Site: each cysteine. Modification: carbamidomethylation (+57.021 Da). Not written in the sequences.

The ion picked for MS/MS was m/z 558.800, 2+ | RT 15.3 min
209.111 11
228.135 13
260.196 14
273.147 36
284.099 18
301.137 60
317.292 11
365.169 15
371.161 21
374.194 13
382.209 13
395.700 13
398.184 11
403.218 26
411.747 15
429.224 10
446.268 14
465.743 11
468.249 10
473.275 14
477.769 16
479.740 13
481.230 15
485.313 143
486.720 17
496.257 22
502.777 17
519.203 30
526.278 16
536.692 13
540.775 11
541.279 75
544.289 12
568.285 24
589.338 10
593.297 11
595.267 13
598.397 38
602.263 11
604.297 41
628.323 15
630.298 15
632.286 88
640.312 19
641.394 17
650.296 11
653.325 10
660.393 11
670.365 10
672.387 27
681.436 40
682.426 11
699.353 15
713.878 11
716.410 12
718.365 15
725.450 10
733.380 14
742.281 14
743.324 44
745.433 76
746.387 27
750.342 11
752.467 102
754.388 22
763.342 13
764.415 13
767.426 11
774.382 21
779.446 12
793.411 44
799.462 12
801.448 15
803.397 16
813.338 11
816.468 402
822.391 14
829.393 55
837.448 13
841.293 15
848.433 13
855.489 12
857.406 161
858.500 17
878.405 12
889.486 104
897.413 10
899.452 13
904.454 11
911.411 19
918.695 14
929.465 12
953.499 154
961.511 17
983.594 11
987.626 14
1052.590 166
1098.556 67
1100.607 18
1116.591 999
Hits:
#1 YHAM(ox)LPQIK (confidence 98%)
Elemental formula: C51H81N13O13S
Theoretical neutral mass: 1115.5798 Da
Matched intensity: 53%
Stretches of unproven order: Y1-H2, I8-K9
Labelled peaks:
* 260.196 = y2 +IK
* 485.313 = y4 +PQ
* 598.397 = y5 +L
* 745.433 = y6 +M(ox)
* 816.468 = y7 +A
* 519.203 = b4
* 632.286 = b5 +L
* 365.169 = b6^2 +P
* 857.406 = b7 +Q
* 681.436 = y6-64
* 752.467 = y7-64
* 604.297 = a5
* 1116.591 = prec

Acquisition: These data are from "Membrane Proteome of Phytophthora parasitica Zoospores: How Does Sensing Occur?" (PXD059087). Taxonomy: Phytophthora nicotianae. The sample: material: zoospore flagella membrane fraction; time: zoospore stage; medium: V8 liquid medium, then 2% water agar for 7 days, zoospores released in water; extract: membrane-enriched (Mem-PER), SDS-PAGE gel band in-gel tryptic digest. Enzymatic digestion was performed using trypsin. Measured on timsTOF Pro.